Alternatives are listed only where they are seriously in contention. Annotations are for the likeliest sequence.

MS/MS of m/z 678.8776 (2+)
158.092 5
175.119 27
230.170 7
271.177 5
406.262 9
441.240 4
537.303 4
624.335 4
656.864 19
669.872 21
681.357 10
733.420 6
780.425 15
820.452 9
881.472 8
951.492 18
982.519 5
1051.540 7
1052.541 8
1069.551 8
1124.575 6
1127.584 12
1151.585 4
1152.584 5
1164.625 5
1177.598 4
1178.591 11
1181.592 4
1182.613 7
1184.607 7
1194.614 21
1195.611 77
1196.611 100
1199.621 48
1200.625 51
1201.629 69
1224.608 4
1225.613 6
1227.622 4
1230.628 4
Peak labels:
y1-NH3+: 158.092
y1+: 175.119
y2-NH3+: 271.177
b1+: 406.262
b2+: 537.303
b3+: 624.335
parent-H2O++: 669.872
b4+: 681.357
y7+: 733.420
b5+: 780.425
y8+: 820.452
b6+: 881.472
y9+: 951.492
b7+: 982.519
b8-H2O+: 1051.540
b8-H2O+ M+1: 1052.541
b8+: 1069.551
b9-H2O+: 1164.625
Ranked matches:
- [+304.2071]-TMSGVTTSLR [99%]
Modified residues: a TMTpro tag on the N-terminus
Precursor mass error: +0.2 ppm
Matched intensity: 27%
Cleavages seen: 9 of 9
Observed mass: 1355.741 Da
Residues whose order the peaks leave open: none

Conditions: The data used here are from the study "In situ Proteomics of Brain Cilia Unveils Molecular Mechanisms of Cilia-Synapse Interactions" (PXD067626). Taxonomy: Mus musculus. Sample conditions: extract: streptavidin-enriched biotinylated proteins; fraction: fraction 9. The protease here was trypsin. The peptide ions were fragmented by HCD.